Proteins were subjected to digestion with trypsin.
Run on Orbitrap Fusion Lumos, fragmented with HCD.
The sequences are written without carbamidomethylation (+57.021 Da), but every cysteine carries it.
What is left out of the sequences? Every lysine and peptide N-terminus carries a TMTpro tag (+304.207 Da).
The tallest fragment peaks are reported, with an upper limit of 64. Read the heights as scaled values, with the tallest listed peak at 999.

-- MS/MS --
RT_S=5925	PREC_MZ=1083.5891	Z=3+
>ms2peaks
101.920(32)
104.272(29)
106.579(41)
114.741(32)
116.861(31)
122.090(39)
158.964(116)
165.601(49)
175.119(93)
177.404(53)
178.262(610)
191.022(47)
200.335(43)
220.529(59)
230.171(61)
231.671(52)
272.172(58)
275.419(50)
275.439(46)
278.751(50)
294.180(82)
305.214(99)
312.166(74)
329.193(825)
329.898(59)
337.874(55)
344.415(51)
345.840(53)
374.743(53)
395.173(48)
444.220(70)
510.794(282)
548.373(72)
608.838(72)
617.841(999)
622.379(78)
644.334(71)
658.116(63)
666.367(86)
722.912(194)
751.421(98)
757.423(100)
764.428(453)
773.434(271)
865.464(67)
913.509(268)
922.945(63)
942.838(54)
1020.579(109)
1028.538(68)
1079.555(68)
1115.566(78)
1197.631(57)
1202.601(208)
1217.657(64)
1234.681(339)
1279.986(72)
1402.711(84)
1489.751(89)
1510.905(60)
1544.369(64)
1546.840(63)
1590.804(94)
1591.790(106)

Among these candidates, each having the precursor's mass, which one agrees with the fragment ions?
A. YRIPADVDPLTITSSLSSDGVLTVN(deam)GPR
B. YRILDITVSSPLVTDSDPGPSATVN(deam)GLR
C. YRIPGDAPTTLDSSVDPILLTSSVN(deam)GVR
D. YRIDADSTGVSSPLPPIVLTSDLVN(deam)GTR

Select A (YRIPADVDPLTITSSLSSDGVLTVN(deam)GPR). Matched ions (b and y): 20 for A, 1 for B, 1 for C and 1 for D.

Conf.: near certain
Peak assignments: 175.119 y1, 272.172 y2, 329.193 y3, 444.220 y4, 644.334 y6, 757.423 y7, 913.509 y9, 1028.538 y10, 1115.566 y11, 1202.601 y12, 1402.711 y14, 1489.751 y15, 1590.804 y16, 1020.579 b6, 510.794 b6^2, 1234.681 b8, 617.841 b8^2, 666.367 b9^2, 722.912 b10^2, 773.434 b11^2, 312.166 y3-17, 1217.657 b8-17, 608.838 b8-18^2, 764.428 b11-18^2, 305.214 whole tag